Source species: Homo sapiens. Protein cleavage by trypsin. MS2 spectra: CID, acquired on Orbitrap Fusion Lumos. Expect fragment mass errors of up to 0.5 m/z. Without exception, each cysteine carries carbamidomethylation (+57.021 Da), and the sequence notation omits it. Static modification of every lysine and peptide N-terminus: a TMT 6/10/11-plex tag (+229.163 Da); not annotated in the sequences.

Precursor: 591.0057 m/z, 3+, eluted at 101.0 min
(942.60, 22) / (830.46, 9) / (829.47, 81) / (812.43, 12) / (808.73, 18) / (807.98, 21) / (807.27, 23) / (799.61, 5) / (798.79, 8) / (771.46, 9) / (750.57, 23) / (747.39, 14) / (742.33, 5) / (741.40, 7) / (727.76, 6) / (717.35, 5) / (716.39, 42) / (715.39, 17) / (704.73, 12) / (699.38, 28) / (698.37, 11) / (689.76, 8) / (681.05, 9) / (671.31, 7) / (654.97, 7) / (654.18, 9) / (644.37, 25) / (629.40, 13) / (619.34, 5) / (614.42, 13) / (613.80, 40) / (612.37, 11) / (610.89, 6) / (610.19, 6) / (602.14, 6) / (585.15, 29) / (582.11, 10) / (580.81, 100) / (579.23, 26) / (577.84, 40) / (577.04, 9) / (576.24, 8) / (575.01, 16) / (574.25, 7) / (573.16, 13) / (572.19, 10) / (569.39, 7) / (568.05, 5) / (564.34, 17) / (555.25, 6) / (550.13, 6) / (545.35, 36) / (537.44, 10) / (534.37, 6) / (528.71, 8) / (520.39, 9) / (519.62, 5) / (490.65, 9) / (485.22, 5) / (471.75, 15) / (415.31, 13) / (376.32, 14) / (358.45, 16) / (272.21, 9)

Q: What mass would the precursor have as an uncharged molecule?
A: 1769.995 Da, found by subtracting 1.00728 from the m/z and multiplying the difference by 3.

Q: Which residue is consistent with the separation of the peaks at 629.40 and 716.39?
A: Delta = 86.99; match: serine (S) (residue mass 87.03).

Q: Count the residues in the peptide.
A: Length: 15 residues.

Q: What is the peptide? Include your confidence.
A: SLDVANIISGSGRPR [0.99]

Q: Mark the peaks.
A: y8 or b6 (829.47), y7 (716.39), y12^2 (613.80), b3 (545.35), precursor-18^3 (585.15), y7-17 (699.38), b4 (644.37), b13^2 (750.57), y9 or b7 (942.60), b5 (715.39), y11^2 (564.34), y9^2 or b7^2 (471.75), y6 (629.40), y8^2 or b6^2 (415.31), b6-17 or y8-17 (812.43), y6-17 (612.37), y7-18 or b5-17 (698.37), y5 or b9^2 (572.19), y2 (272.21), y13^2 (671.31), b13-18^2 (741.40), y7 isotope (717.35), y4 (485.22)

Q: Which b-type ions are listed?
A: b3, b4, b5 and b13.